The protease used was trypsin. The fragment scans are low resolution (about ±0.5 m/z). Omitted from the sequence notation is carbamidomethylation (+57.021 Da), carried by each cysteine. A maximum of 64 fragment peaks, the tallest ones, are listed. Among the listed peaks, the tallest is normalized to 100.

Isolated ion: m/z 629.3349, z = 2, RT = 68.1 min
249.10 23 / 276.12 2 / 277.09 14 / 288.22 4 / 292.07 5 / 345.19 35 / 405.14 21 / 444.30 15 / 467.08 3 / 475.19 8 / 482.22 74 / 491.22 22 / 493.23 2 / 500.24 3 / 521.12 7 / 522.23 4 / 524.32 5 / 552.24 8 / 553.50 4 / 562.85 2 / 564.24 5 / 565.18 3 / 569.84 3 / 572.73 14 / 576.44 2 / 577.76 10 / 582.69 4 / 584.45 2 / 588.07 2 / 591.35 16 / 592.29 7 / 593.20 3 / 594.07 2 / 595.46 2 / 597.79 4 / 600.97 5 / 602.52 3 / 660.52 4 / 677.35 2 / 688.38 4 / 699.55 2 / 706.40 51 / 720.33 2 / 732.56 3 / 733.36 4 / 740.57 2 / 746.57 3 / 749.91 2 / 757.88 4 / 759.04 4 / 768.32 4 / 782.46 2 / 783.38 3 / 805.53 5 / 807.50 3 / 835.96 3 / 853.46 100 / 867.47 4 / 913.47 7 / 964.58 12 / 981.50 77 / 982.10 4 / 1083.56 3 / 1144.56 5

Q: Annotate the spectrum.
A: 249.10: a2, 277.09: b2, 288.22: y2, 345.19: y3, 405.14: b3, 444.30: y4, 482.22: y8-18^2, 491.22: y8^2, 524.32: a4, 552.24: b4, 572.73: y9^2, 591.35: y5, 592.29: y5+i, 688.38: y6-18, 706.40: y6, 853.46: y7, 913.47: b7, 981.50: y8, 1083.56: b9, 1144.56: y9

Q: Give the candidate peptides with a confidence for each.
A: LYQFS(fo)FVGLR (prob. 0.90)